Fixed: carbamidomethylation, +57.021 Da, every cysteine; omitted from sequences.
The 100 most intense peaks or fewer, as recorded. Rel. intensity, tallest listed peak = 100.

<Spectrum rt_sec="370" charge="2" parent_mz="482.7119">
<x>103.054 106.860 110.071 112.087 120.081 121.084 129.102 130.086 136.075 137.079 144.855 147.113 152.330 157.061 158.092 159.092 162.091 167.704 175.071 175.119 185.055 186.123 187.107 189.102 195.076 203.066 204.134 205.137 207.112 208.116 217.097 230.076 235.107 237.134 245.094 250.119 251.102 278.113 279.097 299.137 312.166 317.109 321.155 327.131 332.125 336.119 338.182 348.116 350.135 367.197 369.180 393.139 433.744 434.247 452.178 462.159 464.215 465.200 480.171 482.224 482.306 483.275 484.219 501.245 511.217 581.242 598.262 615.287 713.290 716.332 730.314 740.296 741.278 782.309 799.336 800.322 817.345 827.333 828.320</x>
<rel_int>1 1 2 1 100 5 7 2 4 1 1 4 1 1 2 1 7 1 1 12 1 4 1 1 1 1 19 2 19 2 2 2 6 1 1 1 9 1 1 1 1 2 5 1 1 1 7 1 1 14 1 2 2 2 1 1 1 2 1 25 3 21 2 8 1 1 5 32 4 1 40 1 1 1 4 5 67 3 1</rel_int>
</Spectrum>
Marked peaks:
* 175.119 = y1
* 338.182 = y2
* 501.245 = y3
* 615.287 = y4
* 730.314 = y5
* 817.345 = y6
* 235.107 = b2
* 350.135 = b3
* 158.092 = y1-NH3
* 321.155 = y2-NH3
* 598.262 = y4-NH3
* 713.290 = y5-NH3
* 799.336 = y6-H2O
* 800.322 = y6-NH3
* 217.097 = b2-H2O
* 332.125 = b3-H2O
* 207.112 = a2
* 175.071 = internal SD-CO
* 185.055 = internal SD-H2O
* 203.066 = internal SD
* 230.076 = internal DN
* 250.119 = internal NY-CO
* 278.113 = internal NY
* 299.137 = internal YY-CO
* 317.109 = internal SDN
* 327.131 = internal YY
* 393.139 = internal DNY
* 480.171 = internal SDNY
* 112.087 = Imm-R-NH3
* 120.081 = Imm-F
* 136.075 = Imm-Y
* 121.084 = Imm-F isotope
* 137.079 = Imm-Y isotope
* 208.116 = a2 isotope
Shortlist:
#1 FSDNYYR (confidence 99%)
PTMs: none; Formula: C44H57N11O14; Monoisotopic mass: 963.4086 Da; Precursor error: +0.6 ppm; Intensity explained: 69%; Bonds covered: 6 of 6; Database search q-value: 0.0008; Order not fixed by the main ion series: none

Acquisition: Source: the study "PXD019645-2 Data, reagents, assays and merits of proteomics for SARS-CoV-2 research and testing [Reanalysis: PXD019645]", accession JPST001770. Cleavage enzyme: trypsin. The mass spectrometer used for acquisition was Orbitrap Fusion Lumos.